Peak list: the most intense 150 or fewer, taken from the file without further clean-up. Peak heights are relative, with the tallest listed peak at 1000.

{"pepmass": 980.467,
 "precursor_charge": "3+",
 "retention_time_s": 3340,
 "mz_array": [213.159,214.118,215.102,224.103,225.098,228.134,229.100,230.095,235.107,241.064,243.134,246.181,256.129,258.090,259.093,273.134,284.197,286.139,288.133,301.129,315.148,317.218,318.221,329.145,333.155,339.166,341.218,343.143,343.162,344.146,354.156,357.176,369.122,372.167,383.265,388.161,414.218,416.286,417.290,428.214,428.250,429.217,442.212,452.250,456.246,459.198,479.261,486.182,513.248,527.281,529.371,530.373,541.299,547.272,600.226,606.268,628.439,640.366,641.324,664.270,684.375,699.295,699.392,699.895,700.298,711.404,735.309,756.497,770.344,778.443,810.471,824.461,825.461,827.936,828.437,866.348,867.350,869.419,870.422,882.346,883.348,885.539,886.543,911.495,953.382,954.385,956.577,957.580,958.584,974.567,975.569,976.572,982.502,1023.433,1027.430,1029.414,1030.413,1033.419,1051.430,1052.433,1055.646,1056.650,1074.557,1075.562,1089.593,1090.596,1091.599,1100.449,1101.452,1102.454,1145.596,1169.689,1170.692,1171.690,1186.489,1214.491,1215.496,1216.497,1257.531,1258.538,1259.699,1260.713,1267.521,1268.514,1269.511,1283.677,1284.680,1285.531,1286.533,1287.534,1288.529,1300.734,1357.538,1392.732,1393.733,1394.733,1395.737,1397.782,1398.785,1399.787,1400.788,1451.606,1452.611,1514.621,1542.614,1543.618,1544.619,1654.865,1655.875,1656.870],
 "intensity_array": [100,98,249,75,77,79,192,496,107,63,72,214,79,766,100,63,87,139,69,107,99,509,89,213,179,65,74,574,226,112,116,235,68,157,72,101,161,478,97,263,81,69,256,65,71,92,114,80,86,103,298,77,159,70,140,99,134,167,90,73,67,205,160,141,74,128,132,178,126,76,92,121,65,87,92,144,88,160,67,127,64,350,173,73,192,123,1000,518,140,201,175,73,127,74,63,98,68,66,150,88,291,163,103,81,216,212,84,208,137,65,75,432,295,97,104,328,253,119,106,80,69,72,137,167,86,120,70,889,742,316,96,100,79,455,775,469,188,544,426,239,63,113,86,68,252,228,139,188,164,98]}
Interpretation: GQFSMEFSHYAPC[Carbamidomethyl]PMNVAEQVIVAVK (99%)
Formula: C131H199N33O38S3; Calculated mass: 2938.3816 Da; Explained intensity: 59%; Bond coverage: 16 of 25; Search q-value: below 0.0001; Species: Aliivibrio salmonicida
Explained peaks: [(956.577, "y9+"), (1285.531, "b11+"), (1286.533, "b11+ isotope"), (343.143, "PMN internal"), (1397.782, "y13+"), (957.580, "y9+ isotope"), (317.218, "y3+"), (416.286, "y4+"), (1169.689, "y11+"), (1398.785, "y13+ isotope"), (885.539, "y8+"), (1214.491, "b10+"), (1287.534, "b11+ 2nd isotope"), (529.371, "y5+"), (1170.692, "y11+ isotope"), (1055.646, "y10+"), (428.214, "VAEQ internal"), (442.212, "PMNV internal"), (1215.496, "b10+ isotope"), (1542.614, "b13+"), (1399.787, "y13+ 2nd isotope"), (357.176, "EQV internal"), (1543.618, "b13+ isotope"), (246.181, "y2+"), (329.145, "AEQ internal"), (699.295, "PC[Carbamidomethyl]PMNV internal"), (1654.865, "y15+"), (333.155, "b3+"), (756.497, "y7+"), (886.543, "y8+ isotope"), (1268.514, "b11-NH3+"), (1655.875, "y15+ isotope"), (1056.650, "y10+ isotope"), (699.392, "y13++"), (372.167, "FSH internal"), (1051.430, "b9+"), (699.895, "y13++ isotope"), (600.226, "PC[Carbamidomethyl]PMN internal"), (958.584, "y9+ 2nd isotope"), (1544.619, "b13+ 2nd isotope"), (1267.521, "b11-H2O+"), (628.439, "y6+"), (1216.497, "b10+ 2nd isotope"), (354.156, "FSH-H2O internal"), (344.146, "PMN internal isotope"), (1257.531, "a11+"), (388.161, "SHY internal"), (1300.734, "y12+"), (315.148, "b3-H2O+"), (1656.870, "y15+ 2nd isotope"), (417.290, "y4+ isotope"), (1171.690, "y11+ 2nd isotope"), (1288.529, "b11+ 3rd isotope"), (828.437, "y15++ isotope"), (459.198, "SHYA internal"), (318.221, "y3+ isotope"), (1052.433, "b9+ isotope"), (284.197, "IVA internal"), (827.936, "y15++"), (513.248, "PMNVA internal"), (1269.511, "b11-NH3+ isotope"), (1258.538, "a11+ isotope"), (486.182, "PC[Carbamidomethyl]PM internal"), (530.373, "y5+ isotope"), (700.298, "PC[Carbamidomethyl]PMNV internal isotope"), (341.218, "QVI internal"), (1023.433, "a9+"), (383.265, "VIVA internal"), (429.217, "VAEQ internal isotope"), (1514.621, "a13+"), (1033.419, "b9-H2O+"), (339.166, "EQV-H2O internal"), (1400.788, "y13+ 3rd isotope")]
Probably mixed in: IEIALTKPADTVEDLALAYSPGVAEPVR (3+, m/z 980.20): b2+ 243.134, y8+ 824.461, y9+ 911.495, y10+ 1074.557, y11+ 1145.596

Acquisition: organism=Aliivibrio salmonicida LFI1238. Sample conditions: strain: LFI1238; medium: minimal medium with 1% beta-chitin as sole carbon source; time: mid-exponential phase. The proteins had been digested by trypsin. Spectra from Q Exactive, fragmentation method HCD.